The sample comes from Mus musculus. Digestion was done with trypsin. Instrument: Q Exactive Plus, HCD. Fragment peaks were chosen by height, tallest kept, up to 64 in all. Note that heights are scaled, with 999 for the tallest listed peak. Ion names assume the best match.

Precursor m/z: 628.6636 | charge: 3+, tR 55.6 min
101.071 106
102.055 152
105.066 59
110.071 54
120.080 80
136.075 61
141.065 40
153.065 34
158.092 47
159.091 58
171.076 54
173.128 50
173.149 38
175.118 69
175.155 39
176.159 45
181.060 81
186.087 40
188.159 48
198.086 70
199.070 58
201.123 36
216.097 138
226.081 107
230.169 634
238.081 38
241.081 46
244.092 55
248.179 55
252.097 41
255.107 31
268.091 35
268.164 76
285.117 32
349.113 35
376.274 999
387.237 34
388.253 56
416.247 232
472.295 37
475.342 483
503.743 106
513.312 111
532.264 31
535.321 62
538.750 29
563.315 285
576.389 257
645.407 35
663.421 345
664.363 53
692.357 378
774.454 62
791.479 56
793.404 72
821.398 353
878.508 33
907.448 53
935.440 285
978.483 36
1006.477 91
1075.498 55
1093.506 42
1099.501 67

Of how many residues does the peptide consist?
A total of 12 residues.

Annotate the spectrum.
101.071 (imm(Q)), 102.055 (imm(E)), 120.080 (imm(F)), 158.092 (NA-CO internal), 159.091 (imm(W)), 173.128 (TV-CO internal), 186.087 (NA internal), 198.086 (SQ-H2O internal), 201.123 (TV internal), 216.097 (SQ internal), 226.081 (EN-H2O internal), 230.169 (whole tag), 244.092 (EN internal), 376.274 (y1), 387.237 (y5-H2O++), 388.253 (a1), 416.247 (b1), 475.342 (y2), 535.321 (a2), 563.315 (b2), 576.389 (y3), 645.407 (y4-H2O), 663.421 (y4), 664.363 (a3), 692.357 (b3), 774.454 (y5-NH3), 791.479 (y5), 793.404 (a4), 821.398 (b4), 878.508 (y6), 907.448 (a5), 935.440 (b5), 978.483 (a6), 1006.477 (b6), 1075.498 (b7-H2O), 1093.506 (b7)

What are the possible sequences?
(+229.16)-WFEENASQSTVK(+229.16)
How sure: almost certain
Other possibilities: -

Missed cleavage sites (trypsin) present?
The peptide contains none.

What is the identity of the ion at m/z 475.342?
m/z 475.342 is labelled y2, which refers to the last 2 residues (VK), charge 1+.

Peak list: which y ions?
y1, y2, y3, y4, y5 and y6.

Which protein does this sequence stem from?
Interleukin enhancer-binding factor 2 (Ilf2, Q9CXY6), residues 210 to 221.